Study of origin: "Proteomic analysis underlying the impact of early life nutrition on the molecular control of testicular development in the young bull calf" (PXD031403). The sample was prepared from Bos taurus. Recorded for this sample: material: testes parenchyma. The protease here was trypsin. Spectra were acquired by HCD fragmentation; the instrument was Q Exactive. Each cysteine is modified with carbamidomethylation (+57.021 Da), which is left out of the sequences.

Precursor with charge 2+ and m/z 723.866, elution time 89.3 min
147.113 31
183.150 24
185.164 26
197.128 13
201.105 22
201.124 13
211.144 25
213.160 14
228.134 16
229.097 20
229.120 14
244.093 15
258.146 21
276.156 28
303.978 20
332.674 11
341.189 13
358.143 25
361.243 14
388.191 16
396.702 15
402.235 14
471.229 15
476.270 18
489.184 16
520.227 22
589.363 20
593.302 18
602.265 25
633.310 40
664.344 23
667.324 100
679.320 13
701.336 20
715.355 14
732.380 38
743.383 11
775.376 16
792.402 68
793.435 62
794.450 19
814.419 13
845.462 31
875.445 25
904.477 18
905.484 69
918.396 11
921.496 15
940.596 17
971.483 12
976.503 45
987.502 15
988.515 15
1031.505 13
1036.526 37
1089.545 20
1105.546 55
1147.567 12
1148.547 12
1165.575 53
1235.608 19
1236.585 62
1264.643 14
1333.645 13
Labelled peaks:
y1 +K: 147.113
y2 +E: 276.156
y4 +ED: 520.227
y5 +L: 633.310
y6 +V: 732.380
y7 +L: 845.462
y8 +M: 976.503
y9 +E: 1105.546
y10 +M: 1236.585
y11 +P: 1333.645
y11(2+): 667.324
b2 +LP: 211.144
b4 +ME: 471.229
b5 +M: 602.265
b6 +L: 715.355
b7 +V: 814.419
y2-H2O: 258.146
a2: 183.150
int(PME): 358.143
int(PMEM): 489.184
int(PMEMLV): 701.336
Candidate: LPMEMLVLEDEK (near certain, 99%)
PTMs: none; Chemical formula: C63H107N13O21S2; Matched intensity: 42%; Cleavages seen: 10 of 11; Protein: Ankyrin repeat domain 2 (ANKRD2, F1MX12); Taxon: Bos taurus; Precursor neutral mass: 1445.717 Da; Residues whose order the peaks leave open: E9-D10
Another precursor seems to contribute: LHDINAQLVEDQGFLDTLK, 3+, precursor 723.71. Ions: y3 361.243, y4 476.270, b5 593.302, b6 664.344, b7 792.402, b8 905.484, y9 1036.526, y10 1165.575, y11 1264.643